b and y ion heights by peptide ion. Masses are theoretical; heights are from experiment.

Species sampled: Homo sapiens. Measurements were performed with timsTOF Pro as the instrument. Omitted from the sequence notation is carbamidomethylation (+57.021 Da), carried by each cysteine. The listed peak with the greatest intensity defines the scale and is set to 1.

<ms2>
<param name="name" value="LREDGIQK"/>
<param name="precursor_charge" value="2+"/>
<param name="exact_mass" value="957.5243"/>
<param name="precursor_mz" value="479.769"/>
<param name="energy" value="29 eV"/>
<mz_array>445.277 514.262 560.304 571.283 684.367 689.346 812.426</mz_array>
<intensity_array>0.74 0.54 0.55 1.00 0.70 0.52 0.43</intensity_array>
<label>"y(4)" "b(4)" "y(5)" "b(5)" "b(6)" "y(6)" "b(7)"</label>
</ms2>

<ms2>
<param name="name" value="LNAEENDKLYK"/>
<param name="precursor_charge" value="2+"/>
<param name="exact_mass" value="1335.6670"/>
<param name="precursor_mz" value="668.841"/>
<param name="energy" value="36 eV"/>
<mz_array>551.355 780.425 909.468 914.421 1027.505 1109.547 1190.569</mz_array>
<intensity_array>0.43 0.44 1.00 0.72 0.83 0.65 0.30</intensity_array>
<label>"y(4)" "y(6)" "y(7)" "b(8)" "b(9)" "y(9)" "b(10)"</label>
</ms2>

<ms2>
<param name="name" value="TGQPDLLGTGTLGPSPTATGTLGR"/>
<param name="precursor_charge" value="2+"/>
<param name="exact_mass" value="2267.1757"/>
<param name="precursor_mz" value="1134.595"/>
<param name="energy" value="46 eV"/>
<mz_array>499.215 612.299 675.378 725.383 873.479 1057.564 1114.585 1154.605 1227.669</mz_array>
<intensity_array>0.65 1.00 0.70 0.66 0.43 0.50 0.98 0.68 0.46</intensity_array>
<label>"b(5)" "b(6)" "y(7)" "b(7)" "y(9)" "y(11)" "y(12)" "b(12)" "y(13)"</label>
</ms2>

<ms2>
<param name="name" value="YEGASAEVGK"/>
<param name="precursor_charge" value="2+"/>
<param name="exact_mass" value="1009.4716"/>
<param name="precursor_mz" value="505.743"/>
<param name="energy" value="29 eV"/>
<mz_array>350.135 432.245 590.314 661.352 718.373 847.416</mz_array>
<intensity_array>0.86 0.79 1.00 0.37 0.64 0.20</intensity_array>
<label>"b(3)" "y(4)" "y(6)" "y(7)" "y(8)" "y(9)"</label>
</ms2>

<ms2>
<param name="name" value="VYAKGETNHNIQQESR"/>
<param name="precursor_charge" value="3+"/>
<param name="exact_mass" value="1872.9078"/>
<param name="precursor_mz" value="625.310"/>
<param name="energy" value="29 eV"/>
<mz_array>263.139 334.176 563.273 613.797 706.829 760.395 770.877 806.395 806.889 874.438 887.927</mz_array>
<intensity_array>0.11 0.22 0.02 0.31 0.27 0.19 1.00 0.28 0.61 0.17 0.68</intensity_array>
<label>"b(2)" "b(3)" "y(9)++" "y(10)++" "y(12)++" "y(6)" "y(13)++" "y(14)++" "b(14)++" "y(7)" "y(15)++"</label>
</ms2>

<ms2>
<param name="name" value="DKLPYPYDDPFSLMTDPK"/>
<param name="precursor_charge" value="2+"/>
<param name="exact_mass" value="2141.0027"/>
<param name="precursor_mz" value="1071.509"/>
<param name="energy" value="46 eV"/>
<mz_array>460.240 591.281 617.329 992.472 1035.518 1265.572 1688.751</mz_array>
<intensity_array>1.00 0.89 0.58 0.73 0.18 0.40 0.09</intensity_array>
<label>"y(4)" "y(5)" "b(5)" "b(8)" "y(9)" "y(11)" "y(14)"</label>
</ms2>

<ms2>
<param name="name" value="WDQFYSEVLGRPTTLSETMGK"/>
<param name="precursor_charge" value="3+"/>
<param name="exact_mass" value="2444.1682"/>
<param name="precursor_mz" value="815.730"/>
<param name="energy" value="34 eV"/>
<mz_array>335.175 430.172 436.222 577.241 610.819 639.330 691.330 740.304 745.406 790.381 809.927 853.443 934.975 1008.509 1056.008 1064.529 1072.538 1121.528 1130.052 1150.039 1390.736</mz_array>
<intensity_array>0.47 0.34 0.35 0.39 0.77 0.11 1.00 0.56 0.57 0.67 0.53 0.50 0.42 0.45 0.58 0.53 0.57 0.52 0.27 0.41 0.45</intensity_array>
<label>"y(3)" "b(3)" "y(4)" "b(4)" "y(11)++" "y(12)++" "b(11)++" "b(5)" "y(14)++" "b(13)++" "y(15)++" "y(16)++" "y(17)++" "y(18)++" "b(18)++" "y(10)" "y(19)++" "b(19)++" "y(20)++" "b(20)++" "y(13)"</label>
</ms2>